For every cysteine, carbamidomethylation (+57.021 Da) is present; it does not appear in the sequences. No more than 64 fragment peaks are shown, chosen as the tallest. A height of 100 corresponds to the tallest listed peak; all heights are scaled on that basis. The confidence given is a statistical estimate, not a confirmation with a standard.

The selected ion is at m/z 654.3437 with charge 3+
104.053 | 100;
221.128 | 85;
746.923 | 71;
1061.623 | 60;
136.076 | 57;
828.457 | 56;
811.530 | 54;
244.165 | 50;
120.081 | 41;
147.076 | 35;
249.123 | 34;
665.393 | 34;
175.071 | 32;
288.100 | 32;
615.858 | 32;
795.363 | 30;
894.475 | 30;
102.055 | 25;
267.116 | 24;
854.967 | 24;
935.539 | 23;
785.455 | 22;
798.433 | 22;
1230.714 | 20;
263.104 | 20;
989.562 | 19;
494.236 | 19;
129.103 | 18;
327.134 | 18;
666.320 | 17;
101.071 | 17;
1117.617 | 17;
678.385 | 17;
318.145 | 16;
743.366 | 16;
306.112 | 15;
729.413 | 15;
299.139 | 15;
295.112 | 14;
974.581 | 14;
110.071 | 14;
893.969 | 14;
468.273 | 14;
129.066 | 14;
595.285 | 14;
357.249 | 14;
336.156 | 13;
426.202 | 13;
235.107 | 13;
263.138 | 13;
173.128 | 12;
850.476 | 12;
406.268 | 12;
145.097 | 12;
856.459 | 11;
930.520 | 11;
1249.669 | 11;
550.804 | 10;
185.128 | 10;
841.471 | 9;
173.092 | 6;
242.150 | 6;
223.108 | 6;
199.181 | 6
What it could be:
#1 SSMYYVLQFLKEDLPK (prob. 0.99)
Formula: C92H141N19O26S
Calculated mass: 1960.0016 Da
Intensity explained: 54%
Organism: Homo sapiens
Neutral mass: 1960.009 Da
Order taken from the database: F9-L10, K11-D13, P15-K16
Assignments:
- imm Q, 101.071
- imm E, 102.055
- imm M, 104.053
- imm F, 120.081
- y(1)-H2O, 129.103
- imm Y, 136.076
- a(2), 147.076
- b(2), 175.071
- internal LQ, 242.150
- y(2), 244.165
- internal YV, 263.138
- internal MY-CO, 267.116
- b(3)-H2O, 288.100
- internal MY, 295.112
- internal YY-CO, 299.139
- b(3), 306.112
- internal YY, 327.134
- y(3), 357.249
- internal YYV, 426.202
- y(9)-NH3 2+, 550.804
- y(10) 2+, 615.858
- y(11) 2+, 665.393
- y(6), 729.413
- y(12) 2+, 746.923
- y(13) 2+, 828.457
- y(14) 2+, 893.969
- y(8), 989.562
- y(9), 1117.617
- y(10), 1230.714

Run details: Sample organism: Homo sapiens. This is a methods study that refines preparation of the anti-K-GG (di-glycine remnant) antibody for routine enrichment and quantification of ubiquitination sites. Triple-SILAC Jurkat cells were left untreated or treated with the proteasome inhibitor MG132 or the deubiquitinase inhibitor PR-619, K-GG enriched and fractionated by basic reversed-phase chromatography. Separate runs titrate the protein input amount and the amount of crosslinked antibody. Experimental condition: strain: Jurkat; extract: K-GG peptide immunoprecipitation; method: SILAC triple labelling (light/medium/heavy), basic reversed-phase fractionation; fraction: basic reversed-phase fraction 1. The proteins underwent trypsin digestion. Fragmented using HCD.